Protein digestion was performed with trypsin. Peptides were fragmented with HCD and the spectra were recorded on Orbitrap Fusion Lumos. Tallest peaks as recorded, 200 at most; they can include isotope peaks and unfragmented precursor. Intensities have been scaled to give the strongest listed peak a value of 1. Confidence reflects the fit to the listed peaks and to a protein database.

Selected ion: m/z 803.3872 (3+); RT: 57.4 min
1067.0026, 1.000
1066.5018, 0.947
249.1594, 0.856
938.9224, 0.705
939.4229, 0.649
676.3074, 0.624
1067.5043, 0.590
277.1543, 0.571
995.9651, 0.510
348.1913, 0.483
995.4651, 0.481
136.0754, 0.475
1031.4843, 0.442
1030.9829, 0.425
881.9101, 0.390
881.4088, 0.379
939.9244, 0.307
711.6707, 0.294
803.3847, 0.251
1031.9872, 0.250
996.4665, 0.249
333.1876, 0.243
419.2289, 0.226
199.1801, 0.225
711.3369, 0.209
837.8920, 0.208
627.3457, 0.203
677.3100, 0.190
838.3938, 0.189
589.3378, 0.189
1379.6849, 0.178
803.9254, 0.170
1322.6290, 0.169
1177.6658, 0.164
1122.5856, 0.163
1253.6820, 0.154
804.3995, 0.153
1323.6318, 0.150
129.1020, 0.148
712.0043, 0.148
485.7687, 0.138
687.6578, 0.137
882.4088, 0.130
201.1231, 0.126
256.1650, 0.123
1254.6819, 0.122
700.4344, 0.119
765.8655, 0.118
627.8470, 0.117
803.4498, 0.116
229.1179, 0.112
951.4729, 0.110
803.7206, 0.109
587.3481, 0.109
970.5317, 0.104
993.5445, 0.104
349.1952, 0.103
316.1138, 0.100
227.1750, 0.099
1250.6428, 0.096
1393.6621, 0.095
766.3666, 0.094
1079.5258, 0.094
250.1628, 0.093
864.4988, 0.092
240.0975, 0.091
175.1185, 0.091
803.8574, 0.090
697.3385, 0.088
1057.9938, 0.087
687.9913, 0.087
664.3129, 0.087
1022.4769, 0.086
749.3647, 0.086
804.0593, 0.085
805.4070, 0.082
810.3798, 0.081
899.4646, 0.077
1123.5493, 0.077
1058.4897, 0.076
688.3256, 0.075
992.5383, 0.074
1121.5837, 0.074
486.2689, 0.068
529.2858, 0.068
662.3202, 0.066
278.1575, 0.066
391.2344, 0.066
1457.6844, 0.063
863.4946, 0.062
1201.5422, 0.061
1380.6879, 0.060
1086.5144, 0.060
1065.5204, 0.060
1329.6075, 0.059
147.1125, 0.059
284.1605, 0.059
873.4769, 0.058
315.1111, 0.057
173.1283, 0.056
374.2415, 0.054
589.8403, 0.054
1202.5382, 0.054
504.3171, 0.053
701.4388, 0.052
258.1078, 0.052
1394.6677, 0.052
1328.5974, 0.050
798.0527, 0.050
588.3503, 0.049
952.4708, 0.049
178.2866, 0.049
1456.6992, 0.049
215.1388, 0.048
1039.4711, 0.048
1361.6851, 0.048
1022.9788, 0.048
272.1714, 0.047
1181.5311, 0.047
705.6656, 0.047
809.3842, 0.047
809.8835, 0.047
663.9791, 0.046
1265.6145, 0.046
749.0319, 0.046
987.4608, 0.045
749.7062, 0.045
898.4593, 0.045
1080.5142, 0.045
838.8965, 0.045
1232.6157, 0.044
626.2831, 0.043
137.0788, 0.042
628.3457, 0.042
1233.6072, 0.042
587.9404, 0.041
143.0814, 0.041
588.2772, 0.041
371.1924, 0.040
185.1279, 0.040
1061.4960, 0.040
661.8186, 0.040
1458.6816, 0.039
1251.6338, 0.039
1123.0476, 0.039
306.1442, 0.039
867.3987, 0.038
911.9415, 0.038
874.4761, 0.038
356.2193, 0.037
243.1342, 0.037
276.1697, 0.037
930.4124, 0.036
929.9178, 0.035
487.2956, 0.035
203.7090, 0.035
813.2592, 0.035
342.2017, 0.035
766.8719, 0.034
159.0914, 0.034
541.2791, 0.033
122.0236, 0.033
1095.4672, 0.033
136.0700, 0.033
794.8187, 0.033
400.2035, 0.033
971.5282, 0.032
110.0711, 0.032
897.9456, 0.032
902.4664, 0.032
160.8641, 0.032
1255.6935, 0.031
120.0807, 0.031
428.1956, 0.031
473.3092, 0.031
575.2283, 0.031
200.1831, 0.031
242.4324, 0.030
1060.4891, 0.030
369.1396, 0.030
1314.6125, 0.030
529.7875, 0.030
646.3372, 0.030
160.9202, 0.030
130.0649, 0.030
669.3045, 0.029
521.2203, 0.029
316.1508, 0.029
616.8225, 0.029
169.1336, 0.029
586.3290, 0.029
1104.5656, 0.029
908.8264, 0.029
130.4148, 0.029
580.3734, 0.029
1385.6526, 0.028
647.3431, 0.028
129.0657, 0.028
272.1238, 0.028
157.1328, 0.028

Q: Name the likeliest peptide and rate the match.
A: YLAALDSGSHAGWQFKPMDSAR
Estimated probability: 99%
Close rivals: nothing close

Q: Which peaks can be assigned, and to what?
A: 1067.0026: y20^2 M+1 | 1066.5018: y20^2 | 249.1594: a2 | 938.9224: y17^2 | 939.4229: y17^2 M+1 | 676.3074: y6 | 1067.5043: y20^2 M+2 | 277.1543: b2 | 995.9651: y18^2 M+1 | 348.1913: b3 | 995.4651: y18^2 | 136.0754: Y immonium | 1031.4843: y19^2 M+1 | 1030.9829: y19^2 | 881.9101: y16^2 M+1 | 881.4088: y16^2 | 939.9244: y17^2 M+2 | 711.6707: y20^3 M+1 | 803.3847: prec^3 | 1031.9872: y19^2 M+2 | 996.4665: y18^2 M+2 | 333.1876: y3 | 419.2289: b4 | 711.3369: y20^3 | 837.8920: y15^2 | 677.3100: y6 M+1 | 838.3938: y15^2 M+1 | 1322.6290: y11 | 804.3995: prec^3 M+3 | 1323.6318: y11 M+1 | 712.0043: y20^3 M+2 | 687.6578: y19^3 | 882.4088: y16^2 M+2 | 201.1231: LD-CO internal | 256.1650: LAA internal | 765.8655: y13^2 | 229.1179: LD internal | 951.4729: y8 | 803.7206: prec^3 M+1 | 349.1952: b3 M+1 | 1393.6621: y12 | 766.3666: y13^2 M+1 | 1079.5258: y9 | 250.1628: a2 M+1 | 175.1185: y1 | 697.3385: y12^2 | 1057.9938: y20-NH3^2 | 687.9913: y19^3 M+1 | 1022.4769: y19-NH3^2 | 749.3647: y21^3 M+1 | 804.0593: prec^3 M+2 | 810.3798: y14^2 M+2 | 1123.5493: y21^2 M+1 | 1058.4897: y20-NH3^2 M+1 | 688.3256: y19^3 M+2 | 278.1575: b2 M+1 | 391.2344: a4 | 1457.6844: b14 | 1086.5144: b11 | 1394.6677: y12 M+1 | 952.4708: y8 M+1 | 1022.9788: y19-NH3^2 M+1 | 809.3842: y14^2 | 809.8835: y14^2 M+1 | 1265.6145: y10 | 749.0319: y21^3 | 838.8965: y15^2 M+2 | 137.0788: Y immonium M+1 | 143.0814: AA internal | 371.1924: AALD internal | 185.1279: LA internal | 661.8186: y11^2 | 1458.6816: b14 M+1 | 1123.0476: y21^2 | 276.1697: FK internal | 930.4124: y17-H2O^2 M+1 | 929.9178: y17-H2O^2 | 766.8719: y13^2 M+2 | 159.0914: W immonium | 110.0711: H immonium | 120.0807: F immonium | 316.1508: LDS internal | 129.0657: AG internal | 157.1328: LA-CO internal